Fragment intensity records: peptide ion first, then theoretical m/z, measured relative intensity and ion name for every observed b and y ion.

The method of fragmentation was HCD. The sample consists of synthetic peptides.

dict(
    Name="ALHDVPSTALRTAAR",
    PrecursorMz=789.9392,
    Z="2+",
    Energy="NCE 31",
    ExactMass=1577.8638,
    mz=[175.1190, 317.1932, 322.1874, 418.2408, 437.2143, 522.3015, 536.2827, 571.8356, 629.3491, 697.8786, 1043.5956, 1142.6641, 1257.6909, 1404.7594],
    h=[180, 17, 120, 26, 345, 87, 226, 1000, 53, 212, 197, 59, 27, 58],
    assignment=["y1", "y3", "b3", "y4", "b4", "y10^2+", "b5", "y11^2+", "y12^2+", "y13^2+", "y10", "y11", "y12", "b14"]
)

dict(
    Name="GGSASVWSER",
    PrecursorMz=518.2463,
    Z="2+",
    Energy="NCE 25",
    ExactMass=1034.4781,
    mz=[115.0502, 175.1190, 202.0822, 273.1194, 304.1616, 338.6743, 360.1514, 382.1903, 391.1936, 417.7089, 459.2198, 461.2249, 489.7356, 577.2729, 645.2991, 676.3413, 732.3311, 763.3734, 834.4105, 921.4424],
    h=[10, 58, 122, 99, 47, 19, 84, 9, 299, 31, 69, 47, 10, 1000, 28, 411, 8, 769, 151, 33],
    assignment=["b2", "y1", "b3", "b4", "y2", "y5^2+", "b5", "y6^2+", "y3", "y7^2+", "b6", "y8^2+", "y9^2+", "y4", "b7", "y5", "b8", "y6", "y7", "y8"]
)

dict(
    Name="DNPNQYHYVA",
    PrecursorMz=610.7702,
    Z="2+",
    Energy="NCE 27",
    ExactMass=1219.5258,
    mz=[189.1234, 230.0771, 327.1299, 352.1867, 441.1729, 489.2456, 496.2352, 516.7122, 553.2567, 566.2463, 569.2314, 652.3090, 732.2947, 780.3675, 869.3536, 894.4105, 991.4632, 1032.4170, 1131.4854],
    h=[58, 283, 11, 25, 25, 77, 1000, 21, 13, 15, 21, 82, 10, 58, 24, 98, 479, 39, 6],
    assignment=["y2", "b2", "b3", "y3", "b4", "y4", "y8^2+", "b8^2+", "y9^2+", "b9^2+", "b5", "y5", "b6", "y6", "b7", "y7", "y8", "b8", "b9"]
)

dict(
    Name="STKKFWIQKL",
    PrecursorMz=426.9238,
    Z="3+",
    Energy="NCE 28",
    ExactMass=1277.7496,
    mz=[132.1019, 159.0946, 189.0870, 251.1734, 260.1969, 296.6763, 317.1819, 344.2130, 388.2554, 389.7159, 417.7473, 445.2769, 446.2580, 481.7947, 501.3395, 510.2873, 545.8422, 574.3348, 592.3453, 596.3661, 687.4188, 778.4246, 834.4872, 891.5087, 962.5822, 1019.5673],
    h=[795, 222, 412, 37, 729, 83, 70, 61, 447, 229, 63, 158, 171, 233, 599, 197, 1000, 564, 277, 368, 242, 223, 193, 183, 155, 146],
    assignment=["y1", "b3^2+", "b2", "y4^2+", "y2", "b5^2+", "b3", "y5^2+", "y3", "b6^2+", "y6^2+", "b4", "b7^2+", "y7^2+", "y4", "b8^2+", "y8^2+", "b9^2+", "b5", "y9^2+", "y5", "b6", "y6", "b7", "y7", "b8"]
)

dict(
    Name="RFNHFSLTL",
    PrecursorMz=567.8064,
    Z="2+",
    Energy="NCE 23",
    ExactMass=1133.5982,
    mz=[132.1019, 233.1496, 278.1429, 304.1768, 346.2336, 351.6772, 395.1932, 418.2197, 433.2657, 451.7352, 502.2591, 555.2786, 580.3341, 702.3470, 717.3930, 789.3791, 902.4631, 1003.5108],
    h=[19, 323, 13, 10, 42, 72, 354, 27, 33, 486, 1000, 157, 33, 169, 17, 119, 251, 22],
    assignment=["y1", "y2", "b4^2+", "b2", "y3", "b5^2+", "b6^2+", "b3", "y4", "b7^2+", "b8^2+", "b4", "y5", "b5", "y6", "b6", "b7", "b8"]
)

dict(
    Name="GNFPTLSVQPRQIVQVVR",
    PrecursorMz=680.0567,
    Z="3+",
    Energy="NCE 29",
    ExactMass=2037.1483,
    mz=[172.0717, 175.1190, 319.1401, 499.3169, 501.3144, 547.8433, 600.3828, 611.8726, 630.3246, 661.4068, 704.9228, 761.4648, 811.9886, 860.5151, 934.0493],
    h=[164, 24, 52, 4, 4, 53, 7, 33, 7, 64, 223, 184, 269, 1000, 57],
    assignment=["b2", "y1", "b3", "y8^2+", "y4", "y9^2+", "y5", "y10^2+", "b6", "y11^2+", "y12^2+", "y13^2+", "y14^2+", "y15^2+", "y16^2+"]
)

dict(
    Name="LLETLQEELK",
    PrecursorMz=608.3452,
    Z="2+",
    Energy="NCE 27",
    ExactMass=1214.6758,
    mz=[147.1128, 227.1754, 260.1969, 356.2180, 380.2160, 389.2395, 457.2657, 495.2611, 518.2820, 551.8032, 570.3497, 646.3406, 698.4083, 759.4247, 827.4509, 860.4724, 956.4935, 989.5150, 1102.5990],
    h=[68, 571, 59, 106, 17, 41, 62, 30, 108, 51, 23, 180, 9, 153, 17, 427, 22, 1000, 129],
    assignment=["y1", "b2", "y2", "b3", "y6^2+", "y3", "b4", "y8^2+", "y4", "y9^2+", "b5", "y5", "b6", "y6", "b7", "y7", "b8", "y8", "y9"]
)

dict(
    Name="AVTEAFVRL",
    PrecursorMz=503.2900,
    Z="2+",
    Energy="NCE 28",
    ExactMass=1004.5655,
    mz=[132.1019, 171.1128, 272.1605, 288.2030, 367.7134, 387.2714, 401.2031, 418.2372, 437.7427, 472.2402, 534.3398, 605.3770, 619.3086, 734.4196, 835.4672, 874.4781, 934.5356],
    h=[7, 275, 65, 54, 7, 72, 29, 101, 13, 14, 247, 643, 8, 315, 1000, 9, 12],
    assignment=["y1", "b2", "b3", "y2", "y6^2+", "y3", "b4", "y7^2+", "b8^2+", "b5", "y4", "y5", "b6", "y6", "y7", "b8", "y8"]
)

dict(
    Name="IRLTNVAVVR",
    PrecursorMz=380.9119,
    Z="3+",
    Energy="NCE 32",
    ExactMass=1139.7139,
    mz=[175.1190, 187.1315, 222.6501, 242.6657, 270.1924, 274.1874, 299.6872, 349.2214, 373.2558, 383.2765, 444.2929, 484.3242, 543.3613, 598.3671, 657.4042, 697.4355, 768.4727],
    h=[376, 7, 5, 18, 80, 290, 13, 10, 727, 36, 879, 130, 78, 1000, 7, 132, 32],
    assignment=["y1", "y3^2+", "y4^2+", "b4^2+", "b2", "y2", "b5^2+", "b6^2+", "y3", "b3", "y4", "b4", "y5", "b5", "y6", "b6", "b7"]
)